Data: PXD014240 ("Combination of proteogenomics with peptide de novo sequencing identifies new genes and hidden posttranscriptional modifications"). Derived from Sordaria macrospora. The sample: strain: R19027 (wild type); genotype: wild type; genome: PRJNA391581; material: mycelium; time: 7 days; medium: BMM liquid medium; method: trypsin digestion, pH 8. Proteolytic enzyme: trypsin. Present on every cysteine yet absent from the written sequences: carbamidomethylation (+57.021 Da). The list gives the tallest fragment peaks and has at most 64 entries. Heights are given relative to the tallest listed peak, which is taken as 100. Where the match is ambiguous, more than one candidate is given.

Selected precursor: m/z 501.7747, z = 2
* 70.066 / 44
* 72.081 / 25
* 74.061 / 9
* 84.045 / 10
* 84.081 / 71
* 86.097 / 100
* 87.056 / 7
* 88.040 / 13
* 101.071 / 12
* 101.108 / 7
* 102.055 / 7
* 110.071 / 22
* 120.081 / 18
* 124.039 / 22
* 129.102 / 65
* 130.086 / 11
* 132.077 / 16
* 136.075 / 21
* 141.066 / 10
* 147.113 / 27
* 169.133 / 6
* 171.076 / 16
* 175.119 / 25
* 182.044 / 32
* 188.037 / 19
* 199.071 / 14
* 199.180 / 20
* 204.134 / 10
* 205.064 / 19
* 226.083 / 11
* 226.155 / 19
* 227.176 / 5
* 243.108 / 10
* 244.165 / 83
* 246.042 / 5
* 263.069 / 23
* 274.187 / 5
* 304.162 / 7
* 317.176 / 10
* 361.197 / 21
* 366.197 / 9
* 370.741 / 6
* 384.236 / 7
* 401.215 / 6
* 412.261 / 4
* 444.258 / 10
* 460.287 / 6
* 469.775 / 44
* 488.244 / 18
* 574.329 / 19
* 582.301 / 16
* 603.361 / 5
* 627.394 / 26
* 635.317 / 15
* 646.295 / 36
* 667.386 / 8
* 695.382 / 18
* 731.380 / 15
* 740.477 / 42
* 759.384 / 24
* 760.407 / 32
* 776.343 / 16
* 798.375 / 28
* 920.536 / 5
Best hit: DM(ox)LNRIPK (very high, 99%)
PTMs: oxidation on M2; Elemental formula: C42H75N13O13S; Theoretical neutral mass: 1001.5328 Da; Error: +2.0 ppm; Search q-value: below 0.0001; Species: Sordaria macrospora; Stretches of unproven order: N4-R5
Peak assignments: 147.11: y1 +K; 244.17: y2 +P; 627.39: y5 +NRI; 740.48: y6 +L; 370.74: y6++; 444.26: y7++ +M(ox); 263.07: b2 +DM(ox); 646.30: b5 +LNR; 759.38: b6 +I; 129.10: y1-H2O; 130.09: y1-NH3; 226.16: y2-H2O; 412.26: y7-CH4SO++; 199.07: b2-CH4SO; 582.30: b5-CH4SO; 695.38: b6-CH4SO; 88.04: a1; 469.78: p-CH4SO++; 384.24: internal-LNR; 70.07: imm P; 84.08: imm K-NH3; 86.10: imm L/I; 87.06: imm N; 101.11: imm K